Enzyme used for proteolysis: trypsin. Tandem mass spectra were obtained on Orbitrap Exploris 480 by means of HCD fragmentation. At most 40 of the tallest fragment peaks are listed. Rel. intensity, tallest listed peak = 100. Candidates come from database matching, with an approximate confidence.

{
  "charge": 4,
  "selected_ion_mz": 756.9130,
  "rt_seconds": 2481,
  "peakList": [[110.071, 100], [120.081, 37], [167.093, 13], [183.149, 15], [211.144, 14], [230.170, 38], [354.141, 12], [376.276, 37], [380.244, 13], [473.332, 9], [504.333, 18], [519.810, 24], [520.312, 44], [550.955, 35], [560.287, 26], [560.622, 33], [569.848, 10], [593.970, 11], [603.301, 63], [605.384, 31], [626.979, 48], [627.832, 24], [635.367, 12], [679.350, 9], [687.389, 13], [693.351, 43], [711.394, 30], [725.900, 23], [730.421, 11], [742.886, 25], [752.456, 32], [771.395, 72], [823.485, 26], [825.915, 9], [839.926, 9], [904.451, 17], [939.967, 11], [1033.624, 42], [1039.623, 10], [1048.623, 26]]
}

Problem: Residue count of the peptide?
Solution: 21 amino acid residues.

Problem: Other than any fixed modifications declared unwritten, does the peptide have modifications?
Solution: Yes, modified as follows: a TMT 6/10/11-plex tag on the N-terminus, a TMT 6/10/11-plex tag on K1, carbamidomethylation on C7 and a TMT 6/10/11-plex tag on K21.

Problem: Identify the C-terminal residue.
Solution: The residue is lysine (K).

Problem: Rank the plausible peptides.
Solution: [TMT6plex]-K[TMT6plex]GDTFSC[Carbamidomethyl]MVGHEALPLAFTQK[TMT6plex]
How sure: 0.99
Runners-up: none

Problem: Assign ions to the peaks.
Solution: imm(H) = 110.071, b10^2 = 771.395, b12^3 = 603.301, b13^3 = 626.979, b8^2 = 693.351, y7 = 1033.624, cleaved tag = 230.170, imm(F) = 120.081, y1 = 376.276, b11^3 13C = 560.622, y4 = 752.456, y3 = 605.384, y5 = 823.485, b11^3 = 560.287, b9^2 = 742.886, b7^2 = 627.832, y2 = 504.333, b12^2 = 904.451, LP-CO internal = 183.149, LP internal = 211.144, b3^2 = 380.244, b13^2 = 939.967, b11^2 = 839.926

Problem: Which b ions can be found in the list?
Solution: b3, b7, b8, b9, b10, b11, b12 and b13.

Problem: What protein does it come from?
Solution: Immunoglobulin heavy constant alpha 1 (IGHA1, P01876), residues 307 to 327.